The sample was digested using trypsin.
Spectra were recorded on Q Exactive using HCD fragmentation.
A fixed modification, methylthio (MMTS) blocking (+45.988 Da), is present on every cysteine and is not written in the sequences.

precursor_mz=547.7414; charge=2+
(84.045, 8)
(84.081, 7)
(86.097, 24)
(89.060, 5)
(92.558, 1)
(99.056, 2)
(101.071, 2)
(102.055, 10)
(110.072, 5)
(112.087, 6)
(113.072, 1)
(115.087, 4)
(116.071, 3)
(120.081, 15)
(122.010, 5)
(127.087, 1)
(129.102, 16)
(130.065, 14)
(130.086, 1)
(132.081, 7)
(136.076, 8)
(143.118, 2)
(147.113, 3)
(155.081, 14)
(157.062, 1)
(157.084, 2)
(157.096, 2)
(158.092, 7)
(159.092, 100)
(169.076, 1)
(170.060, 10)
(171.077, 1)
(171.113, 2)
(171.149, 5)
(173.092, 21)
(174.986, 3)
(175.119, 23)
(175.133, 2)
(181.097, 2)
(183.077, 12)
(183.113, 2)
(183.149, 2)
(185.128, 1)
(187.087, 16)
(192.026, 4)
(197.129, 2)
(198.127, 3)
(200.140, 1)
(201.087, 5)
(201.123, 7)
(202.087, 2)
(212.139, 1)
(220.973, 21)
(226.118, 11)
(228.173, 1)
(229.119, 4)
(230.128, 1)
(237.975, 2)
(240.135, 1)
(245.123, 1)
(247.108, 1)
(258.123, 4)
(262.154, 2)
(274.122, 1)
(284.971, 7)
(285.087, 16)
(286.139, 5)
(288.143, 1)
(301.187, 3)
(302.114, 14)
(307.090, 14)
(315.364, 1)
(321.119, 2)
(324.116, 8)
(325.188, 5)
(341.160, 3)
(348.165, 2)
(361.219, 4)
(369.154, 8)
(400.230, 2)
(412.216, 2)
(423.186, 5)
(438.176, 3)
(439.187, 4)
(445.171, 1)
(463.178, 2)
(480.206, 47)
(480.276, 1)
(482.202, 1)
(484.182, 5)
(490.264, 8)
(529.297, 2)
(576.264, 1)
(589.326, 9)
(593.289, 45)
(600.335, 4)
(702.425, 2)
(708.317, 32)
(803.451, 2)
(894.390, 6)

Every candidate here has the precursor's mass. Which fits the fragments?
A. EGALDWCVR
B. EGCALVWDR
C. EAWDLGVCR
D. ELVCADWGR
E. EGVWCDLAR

EAWDLGVCR, candidate C. Matched ions (b and y): 2 for A, 1 for B, 8 for C, 1 for D and 2 for E.

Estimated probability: 0.99
Fragment assignments:
  84.045 Imm-E-18
  86.097 Imm-L/I
  102.055 a1
  112.087 Imm-R-17
  129.102 internal-GV-28
  143.118 internal-LG-28
  157.096 internal-GV
  158.092 y1-17
  159.092 Imm-W
  171.113 internal-LG
  173.092 a2
  175.119 y1
  183.077 b2-18
  201.087 b2
  201.123 internal-DL-28
  229.119 internal-DL
  230.128 internal-AW-28
  258.123 internal-AW
  286.139 internal-DLG
  302.114 internal-WD
  307.090 y2-17
  324.116 y2
  369.154 b3-18
  423.186 y3
  439.187 y7-17(2+)
  463.178 y4-17
  480.206 y4
  484.182 b4-18
  576.264 y5-17
  593.289 y5
  708.317 y6
  894.390 y7